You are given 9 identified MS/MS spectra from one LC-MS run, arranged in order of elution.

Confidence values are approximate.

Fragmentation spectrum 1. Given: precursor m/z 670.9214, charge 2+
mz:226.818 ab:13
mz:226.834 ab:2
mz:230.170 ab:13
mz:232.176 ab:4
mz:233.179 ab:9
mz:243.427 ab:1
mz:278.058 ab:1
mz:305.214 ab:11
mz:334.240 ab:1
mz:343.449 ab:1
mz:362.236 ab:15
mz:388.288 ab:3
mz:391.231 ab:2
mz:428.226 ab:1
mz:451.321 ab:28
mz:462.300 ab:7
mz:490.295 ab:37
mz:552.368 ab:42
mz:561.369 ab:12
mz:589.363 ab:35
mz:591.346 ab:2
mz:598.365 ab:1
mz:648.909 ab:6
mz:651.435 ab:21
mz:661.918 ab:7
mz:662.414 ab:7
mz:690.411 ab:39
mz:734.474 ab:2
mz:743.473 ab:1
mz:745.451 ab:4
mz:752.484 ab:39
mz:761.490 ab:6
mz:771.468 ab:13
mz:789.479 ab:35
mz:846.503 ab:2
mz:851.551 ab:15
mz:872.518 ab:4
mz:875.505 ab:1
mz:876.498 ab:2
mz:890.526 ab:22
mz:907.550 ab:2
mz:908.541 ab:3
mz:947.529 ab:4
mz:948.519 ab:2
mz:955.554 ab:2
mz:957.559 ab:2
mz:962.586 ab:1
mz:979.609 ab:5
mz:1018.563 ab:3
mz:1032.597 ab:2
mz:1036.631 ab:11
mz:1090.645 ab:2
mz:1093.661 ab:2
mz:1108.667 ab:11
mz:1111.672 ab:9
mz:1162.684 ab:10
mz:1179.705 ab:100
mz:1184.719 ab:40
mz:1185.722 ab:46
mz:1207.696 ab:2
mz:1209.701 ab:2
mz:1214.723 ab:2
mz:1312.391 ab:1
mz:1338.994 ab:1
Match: [+304.2071]-GQVTVTK[+304.2071]
Estimated probability: 99%
Calculated monoisotopic mass: 1339.8320 Da
Intensity explained: 54%
From protein: UDP-N-acetylglucosamine 1-carboxyvinyltransferase (murA, Q6MRK7)
Neutral mass: 1339.828 Da
Ions assigned: 552.368 is y2; 690.411 is b4; 752.484 is y4; 490.295 is b2; 789.479 is b5; 589.363 is b3; 451.321 is y1; 890.526 is b6; 651.435 is y3; 362.236 is b1; 851.551 is y5; 771.468 is b5-H2O; 561.369 is a3; 305.214 is whole tag; 662.414 is precursor-NH3^2+; 661.918 is precursor-H2O^2+; 462.300 is a2; 979.609 is y6; 872.518 is b6-H2O; 734.474 is y4-H2O; 334.240 is a1; 962.586 is y6-NH3

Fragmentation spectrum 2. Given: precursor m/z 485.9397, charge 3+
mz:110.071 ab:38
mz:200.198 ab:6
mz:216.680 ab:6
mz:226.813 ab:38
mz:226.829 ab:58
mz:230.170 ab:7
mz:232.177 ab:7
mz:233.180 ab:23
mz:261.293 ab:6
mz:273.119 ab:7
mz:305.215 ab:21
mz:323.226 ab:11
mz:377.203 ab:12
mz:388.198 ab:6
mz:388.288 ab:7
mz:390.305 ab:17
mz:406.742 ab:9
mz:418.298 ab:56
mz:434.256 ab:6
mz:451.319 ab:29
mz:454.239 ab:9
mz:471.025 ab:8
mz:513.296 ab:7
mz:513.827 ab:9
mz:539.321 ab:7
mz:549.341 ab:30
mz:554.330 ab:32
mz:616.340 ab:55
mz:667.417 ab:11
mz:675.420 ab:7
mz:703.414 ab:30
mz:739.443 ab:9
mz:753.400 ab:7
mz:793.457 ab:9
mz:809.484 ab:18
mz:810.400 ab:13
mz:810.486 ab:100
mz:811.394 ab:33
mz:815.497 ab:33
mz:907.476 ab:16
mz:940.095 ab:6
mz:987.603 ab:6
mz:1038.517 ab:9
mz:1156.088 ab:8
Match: [+304.2071]-IMPGHGGVLDR
Estimated probability: 90%
Calculated monoisotopic mass: 1454.7989 Da
Intensity explained: 37%
From protein: Phosphatidate cytidylyltransferase (cdsA, Q6MGY3)
Neutral mass: 1454.797 Da
Ions assigned: 418.298 is b1; 616.340 is y6; 110.071 is Imm-H; 703.414 is b4; 549.341 is b2; 305.215 is whole tag; 390.305 is a1; 907.476 is y9; 377.203 is y7^2+; 1038.517 is y10; 454.239 is y9^2+; 753.400 is y7; 675.420 is a4; 273.119 is y2-NH3

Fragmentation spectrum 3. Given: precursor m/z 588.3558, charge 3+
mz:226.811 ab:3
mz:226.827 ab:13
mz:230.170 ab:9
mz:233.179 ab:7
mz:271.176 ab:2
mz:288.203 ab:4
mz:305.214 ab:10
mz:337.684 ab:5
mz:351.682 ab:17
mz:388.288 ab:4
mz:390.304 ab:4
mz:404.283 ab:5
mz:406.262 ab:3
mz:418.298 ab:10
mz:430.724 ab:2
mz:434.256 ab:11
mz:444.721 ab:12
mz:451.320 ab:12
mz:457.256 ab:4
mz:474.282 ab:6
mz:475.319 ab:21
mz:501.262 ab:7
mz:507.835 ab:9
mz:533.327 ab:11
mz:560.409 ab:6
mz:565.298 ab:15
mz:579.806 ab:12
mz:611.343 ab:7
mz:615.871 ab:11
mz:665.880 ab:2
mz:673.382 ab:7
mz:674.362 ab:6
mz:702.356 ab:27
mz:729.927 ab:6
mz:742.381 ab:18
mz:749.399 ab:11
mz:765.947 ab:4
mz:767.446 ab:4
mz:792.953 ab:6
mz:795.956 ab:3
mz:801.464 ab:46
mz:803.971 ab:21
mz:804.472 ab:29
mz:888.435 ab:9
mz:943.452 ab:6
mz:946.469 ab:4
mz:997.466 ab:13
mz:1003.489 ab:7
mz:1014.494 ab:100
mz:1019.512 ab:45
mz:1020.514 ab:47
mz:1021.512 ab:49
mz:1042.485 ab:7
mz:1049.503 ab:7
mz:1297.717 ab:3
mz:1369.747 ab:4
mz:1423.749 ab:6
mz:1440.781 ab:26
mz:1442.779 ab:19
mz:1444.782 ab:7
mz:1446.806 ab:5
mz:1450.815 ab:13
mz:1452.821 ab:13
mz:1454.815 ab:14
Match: [+304.2071]-LDTDMK[+304.2071]K[+304.2071]
Estimated probability: 90%
Calculated monoisotopic mass: 1762.0480 Da
Intensity explained: 10%
From protein: Peptidyl-prolyl cis-trans isomerase (fkpA, Q6MK44)
Neutral mass: 1762.046 Da
Ions assigned: 451.320 is y1; 615.871 is y5^2+; 749.399 is b4; 533.327 is b2; 305.214 is whole tag; 418.298 is b1; 507.835 is y3^2+; 673.382 is y6^2+; 390.304 is a1

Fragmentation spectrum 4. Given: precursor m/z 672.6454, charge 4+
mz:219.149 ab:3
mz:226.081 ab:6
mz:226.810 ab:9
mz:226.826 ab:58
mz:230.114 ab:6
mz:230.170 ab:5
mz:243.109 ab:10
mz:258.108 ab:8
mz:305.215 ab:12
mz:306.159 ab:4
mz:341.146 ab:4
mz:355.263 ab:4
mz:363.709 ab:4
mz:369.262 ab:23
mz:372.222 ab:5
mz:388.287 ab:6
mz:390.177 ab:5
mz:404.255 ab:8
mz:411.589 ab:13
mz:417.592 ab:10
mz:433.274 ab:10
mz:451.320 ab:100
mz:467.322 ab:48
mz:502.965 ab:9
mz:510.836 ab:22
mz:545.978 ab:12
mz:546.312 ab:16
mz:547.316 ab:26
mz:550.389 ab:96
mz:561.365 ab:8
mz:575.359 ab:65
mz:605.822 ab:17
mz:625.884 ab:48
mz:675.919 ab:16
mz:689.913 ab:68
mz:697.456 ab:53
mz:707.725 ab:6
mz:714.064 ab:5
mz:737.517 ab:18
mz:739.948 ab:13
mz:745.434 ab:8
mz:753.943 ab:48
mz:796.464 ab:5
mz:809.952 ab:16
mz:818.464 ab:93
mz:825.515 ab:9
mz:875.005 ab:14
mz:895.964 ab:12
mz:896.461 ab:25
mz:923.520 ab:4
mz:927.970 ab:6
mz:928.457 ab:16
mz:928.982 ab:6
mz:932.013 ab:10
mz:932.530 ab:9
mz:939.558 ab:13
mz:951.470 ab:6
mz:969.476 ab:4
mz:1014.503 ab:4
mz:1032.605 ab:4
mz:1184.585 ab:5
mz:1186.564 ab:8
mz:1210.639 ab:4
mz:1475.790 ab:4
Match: [+304.2071]-K[+304.2071]PVSETQQEINQFVK[+304.2071]
Estimated probability: 99%
Calculated monoisotopic mass: 2686.5476 Da
Intensity explained: 66%
From protein: Uncharacterized protein (Bd2910, Q6MJ73)
Neutral mass: 2686.552 Da
Ions assigned: 451.320 is y1; 550.389 is y2; 818.464 is b9^2+; 689.913 is b7^2+; 575.359 is b5^2+; 697.456 is y3; 625.884 is b6^2+; 753.943 is b8^2+; 467.322 is b3^2+; 369.262 is b1^2+; 510.836 is b4^2+; 737.517 is b1; 809.952 is b9-NH3^2+; 875.005 is b10^2+; 939.558 is y5; 305.215 is whole tag; 243.109 is internal NQ; 825.515 is y4; 745.434 is b8-NH3^2+; 258.108 is internal QE; 230.114 is internal TQ; 390.177 is internal NQF; 923.520 is b11-NH3^2+

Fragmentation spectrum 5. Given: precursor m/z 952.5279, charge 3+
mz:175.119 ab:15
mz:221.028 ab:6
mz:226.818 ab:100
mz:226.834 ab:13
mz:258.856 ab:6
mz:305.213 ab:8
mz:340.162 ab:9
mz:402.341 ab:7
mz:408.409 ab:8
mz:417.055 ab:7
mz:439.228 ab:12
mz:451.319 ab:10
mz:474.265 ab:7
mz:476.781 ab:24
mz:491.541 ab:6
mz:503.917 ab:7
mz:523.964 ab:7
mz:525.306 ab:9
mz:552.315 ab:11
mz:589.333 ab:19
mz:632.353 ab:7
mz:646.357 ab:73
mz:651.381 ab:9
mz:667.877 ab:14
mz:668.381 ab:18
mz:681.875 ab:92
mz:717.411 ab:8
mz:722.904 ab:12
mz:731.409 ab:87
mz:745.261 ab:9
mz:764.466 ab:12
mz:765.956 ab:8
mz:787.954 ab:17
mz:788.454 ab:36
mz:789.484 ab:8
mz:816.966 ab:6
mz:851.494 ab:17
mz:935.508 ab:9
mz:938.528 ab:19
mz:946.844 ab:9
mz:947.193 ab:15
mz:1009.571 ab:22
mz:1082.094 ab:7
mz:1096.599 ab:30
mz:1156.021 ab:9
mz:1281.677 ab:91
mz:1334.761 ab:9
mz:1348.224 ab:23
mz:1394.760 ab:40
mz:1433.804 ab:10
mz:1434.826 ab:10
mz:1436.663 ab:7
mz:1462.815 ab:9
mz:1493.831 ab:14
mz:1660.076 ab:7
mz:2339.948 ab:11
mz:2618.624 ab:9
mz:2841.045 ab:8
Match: [+304.2071]-RQTVYPQNAVIGQSASSIVLYTR
Estimated probability: 99%
Calculated monoisotopic mass: 2854.5626 Da
Intensity explained: 60%
From protein: Uncharacterized protein (Bd3701, Q6MH57)
Neutral mass: 2854.562 Da
Ions assigned: 681.875 is b9^2+; 1281.677 is y12; 731.409 is b10^2+; 646.357 is b8^2+; 1394.760 is y13; 1096.599 is y10; 476.781 is b5^2+; 1009.571 is y9; 938.528 is y8; 589.333 is b7^2+; 787.954 is b11^2+; 851.494 is y7; 175.119 is y1; 1493.831 is y14; 722.904 is b10-NH3^2+; 764.466 is y6; 439.228 is y3; 552.315 is y4; 525.306 is b6^2+; 946.844 is precursor-NH3^3+; 340.162 is internal PQN; 651.381 is y5; 789.484 is b4; 305.213 is whole tag

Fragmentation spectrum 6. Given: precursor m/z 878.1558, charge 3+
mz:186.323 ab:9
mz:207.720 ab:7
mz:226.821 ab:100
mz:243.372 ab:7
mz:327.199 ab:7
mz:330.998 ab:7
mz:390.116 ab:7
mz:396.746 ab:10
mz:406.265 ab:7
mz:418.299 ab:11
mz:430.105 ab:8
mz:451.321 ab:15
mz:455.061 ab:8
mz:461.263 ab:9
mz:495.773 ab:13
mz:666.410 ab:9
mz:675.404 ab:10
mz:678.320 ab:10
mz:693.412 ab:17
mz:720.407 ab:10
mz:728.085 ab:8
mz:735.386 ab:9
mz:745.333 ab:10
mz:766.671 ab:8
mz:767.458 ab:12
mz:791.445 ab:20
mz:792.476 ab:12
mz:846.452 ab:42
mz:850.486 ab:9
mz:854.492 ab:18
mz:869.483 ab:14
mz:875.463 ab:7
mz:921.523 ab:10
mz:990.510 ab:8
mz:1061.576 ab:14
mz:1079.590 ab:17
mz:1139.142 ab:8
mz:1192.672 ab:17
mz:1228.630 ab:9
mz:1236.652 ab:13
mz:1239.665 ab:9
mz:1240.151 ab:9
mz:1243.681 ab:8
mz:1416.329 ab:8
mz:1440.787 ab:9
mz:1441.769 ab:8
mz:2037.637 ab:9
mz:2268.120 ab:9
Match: [+304.2071]-TSLSVESAIPTSTSLSTNTK[+304.2071]
Estimated probability: 99%
Calculated monoisotopic mass: 2631.4464 Da
Intensity explained: 27%
From protein: Porin (Bd2381, Q6MKK7)
Neutral mass: 2631.446 Da
Ions assigned: 854.492 is y5; 693.412 is b4; 1192.672 is b9; 1079.590 is b8; 451.321 is y1; 1061.576 is b8-H2O; 767.458 is y4; 792.476 is b5; 675.404 is b4-H2O; 921.523 is b6; 666.410 is y3; 1440.787 is y11; 406.265 is b1

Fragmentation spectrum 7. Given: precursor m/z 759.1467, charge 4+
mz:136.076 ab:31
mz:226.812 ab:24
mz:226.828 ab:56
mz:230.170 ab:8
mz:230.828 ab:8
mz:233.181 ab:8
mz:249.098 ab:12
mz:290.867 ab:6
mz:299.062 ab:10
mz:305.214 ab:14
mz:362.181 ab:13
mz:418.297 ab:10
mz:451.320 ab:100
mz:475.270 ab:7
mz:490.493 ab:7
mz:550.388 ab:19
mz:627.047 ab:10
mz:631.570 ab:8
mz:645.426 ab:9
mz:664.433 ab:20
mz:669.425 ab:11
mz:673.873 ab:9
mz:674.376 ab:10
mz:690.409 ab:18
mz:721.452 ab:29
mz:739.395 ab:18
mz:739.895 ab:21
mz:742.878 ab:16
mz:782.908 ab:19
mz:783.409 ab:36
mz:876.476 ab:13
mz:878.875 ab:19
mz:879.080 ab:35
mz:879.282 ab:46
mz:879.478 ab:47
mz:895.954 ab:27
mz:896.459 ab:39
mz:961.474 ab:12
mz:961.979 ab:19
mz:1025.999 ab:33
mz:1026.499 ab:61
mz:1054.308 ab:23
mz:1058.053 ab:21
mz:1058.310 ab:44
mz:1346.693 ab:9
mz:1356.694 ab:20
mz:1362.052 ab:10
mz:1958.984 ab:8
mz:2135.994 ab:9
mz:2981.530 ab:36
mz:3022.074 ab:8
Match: [+304.2071]-GLTNVTVGYHMSPEMEVYGNVK[+304.2071]
Estimated probability: 98%
Calculated monoisotopic mass: 3032.5597 Da
Intensity explained: 45%
From protein: Major outer membrane protein (Bd0427, Q6MQN4)
Neutral mass: 3032.558 Da
Ions assigned: 451.320 is y1; 1026.499 is b16^2+ isotope; 896.459 is b14^2+ isotope; 1025.999 is b16^2+; 136.076 is Imm-Y; 721.452 is y4; 895.954 is b14^2+; 739.895 is b11^2+ isotope; 664.433 is y3; 961.979 is b15^2+ isotope; 550.388 is y2; 782.908 is b12^2+; 690.409 is b4; 739.395 is b11^2+; 305.214 is whole tag; 961.474 is b15^2+; 674.376 is b10^2+ isotope; 673.873 is b10^2+

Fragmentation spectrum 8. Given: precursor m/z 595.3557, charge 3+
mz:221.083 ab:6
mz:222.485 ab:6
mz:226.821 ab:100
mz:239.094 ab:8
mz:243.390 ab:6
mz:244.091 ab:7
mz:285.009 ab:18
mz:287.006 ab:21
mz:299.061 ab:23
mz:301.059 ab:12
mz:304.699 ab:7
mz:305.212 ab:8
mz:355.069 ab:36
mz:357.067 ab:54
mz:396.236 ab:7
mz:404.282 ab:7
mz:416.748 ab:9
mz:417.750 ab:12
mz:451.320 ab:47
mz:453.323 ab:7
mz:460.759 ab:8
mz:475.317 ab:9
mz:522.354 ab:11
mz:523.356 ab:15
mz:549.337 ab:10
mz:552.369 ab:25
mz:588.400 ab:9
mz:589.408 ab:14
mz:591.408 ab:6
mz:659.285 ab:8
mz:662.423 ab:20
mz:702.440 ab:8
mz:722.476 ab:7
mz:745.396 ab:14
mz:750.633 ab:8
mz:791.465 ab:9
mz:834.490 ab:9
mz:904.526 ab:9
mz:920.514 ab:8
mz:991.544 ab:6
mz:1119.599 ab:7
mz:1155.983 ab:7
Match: [+304.2071]-MLIEEAAGITK[+304.2071]
Estimated probability: 99%
Calculated monoisotopic mass: 1783.0411 Da
Intensity explained: 23%
From protein: Chromosome partition protein Smc (smc, Q6MNS9)
Neutral mass: 1783.045 Da
Ions assigned: 451.320 is y1; 552.369 is y2; 662.423 is b3; 549.337 is b2; 791.465 is b4; 305.212 is whole tag; 920.514 is b5; 1119.599 is b8; 722.476 is y4; 991.544 is b6

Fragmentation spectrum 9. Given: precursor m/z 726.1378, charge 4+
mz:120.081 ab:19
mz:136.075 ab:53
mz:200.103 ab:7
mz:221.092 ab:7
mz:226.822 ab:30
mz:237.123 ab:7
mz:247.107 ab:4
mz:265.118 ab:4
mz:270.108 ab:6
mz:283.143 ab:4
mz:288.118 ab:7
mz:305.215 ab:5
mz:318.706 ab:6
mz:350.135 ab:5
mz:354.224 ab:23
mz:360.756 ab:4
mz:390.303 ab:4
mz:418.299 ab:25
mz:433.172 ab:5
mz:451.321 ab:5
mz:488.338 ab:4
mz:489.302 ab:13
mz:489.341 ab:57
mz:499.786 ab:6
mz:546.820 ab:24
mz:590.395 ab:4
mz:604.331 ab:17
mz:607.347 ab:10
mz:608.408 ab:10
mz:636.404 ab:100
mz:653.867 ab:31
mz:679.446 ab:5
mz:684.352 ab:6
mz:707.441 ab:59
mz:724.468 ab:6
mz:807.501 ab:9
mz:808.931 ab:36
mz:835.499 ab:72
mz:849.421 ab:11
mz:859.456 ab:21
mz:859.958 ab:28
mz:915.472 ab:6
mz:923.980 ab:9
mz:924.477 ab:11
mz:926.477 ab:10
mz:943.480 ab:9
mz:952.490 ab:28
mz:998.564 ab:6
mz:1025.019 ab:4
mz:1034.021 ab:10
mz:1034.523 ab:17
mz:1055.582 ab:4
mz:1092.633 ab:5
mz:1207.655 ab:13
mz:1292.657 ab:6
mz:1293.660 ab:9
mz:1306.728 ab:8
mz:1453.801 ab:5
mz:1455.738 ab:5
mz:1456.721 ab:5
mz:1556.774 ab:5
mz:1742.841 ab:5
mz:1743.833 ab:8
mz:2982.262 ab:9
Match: [+304.2071]-LAFAQYGETYFVDDQEIK[+304.2071]R
Estimated probability: 99%
Calculated monoisotopic mass: 2900.5206 Da
Intensity explained: 82%
From protein: Multifunctional fusion protein (rsfS, Q6MGS6)
Neutral mass: 2900.522 Da
Ions assigned: 636.404 is b3; 835.499 is b5; 707.441 is b4; 489.341 is b2; 136.075 is Imm-Y; 808.931 is y10^2+; 653.867 is y8^2+; 952.490 is y13^2+; 859.958 is y11^2+ isotope; 418.299 is b1; 546.820 is y6^2+; 859.456 is y11^2+; 120.081 is Imm-F; 604.331 is y7^2+; 1034.523 is y14^2+ isotope; 489.302 is y5^2+; 1207.655 is y7; 924.477 is y12^2+ isotope; 608.408 is a3; 1034.021 is y14^2+; 923.980 is y12^2+; 807.501 is a5; 943.480 is y13-H2O^2+; 1306.728 is y8; 288.118 is internal GET; 221.092 is internal YG; 237.123 is internal TY-CO; 200.103 is internal AQ; 270.108 is internal GET-H2O; 998.564 is b6; 915.472 is y12-NH3^2+; 679.446 is a4; 305.215 is whole tag; 1092.633 is y6; 1453.801 is y9; 350.135 is internal YGE; 1055.582 is b7; 360.756 is y3^2+; 1025.019 is y14-H2O^2+; 390.303 is a1; 265.118 is internal TY; 590.395 is y2-NH3; 247.107 is internal TY-H2O

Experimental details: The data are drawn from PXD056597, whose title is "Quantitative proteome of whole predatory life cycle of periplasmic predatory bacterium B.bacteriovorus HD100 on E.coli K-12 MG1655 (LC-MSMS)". Sample from Bdellovibrio bacteriovorus HD100. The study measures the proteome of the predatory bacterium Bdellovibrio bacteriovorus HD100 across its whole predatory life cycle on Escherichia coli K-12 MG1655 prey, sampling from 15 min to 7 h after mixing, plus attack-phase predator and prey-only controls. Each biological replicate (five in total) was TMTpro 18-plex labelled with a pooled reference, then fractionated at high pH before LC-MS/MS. The sample: strain: HD100 and K-12 MG1655; material: cell pellet; genotype: wild type; medium: Ca/HEPES buffer. Proteolytic enzyme: trypsin. MS/MS acquired on Orbitrap Fusion Lumos.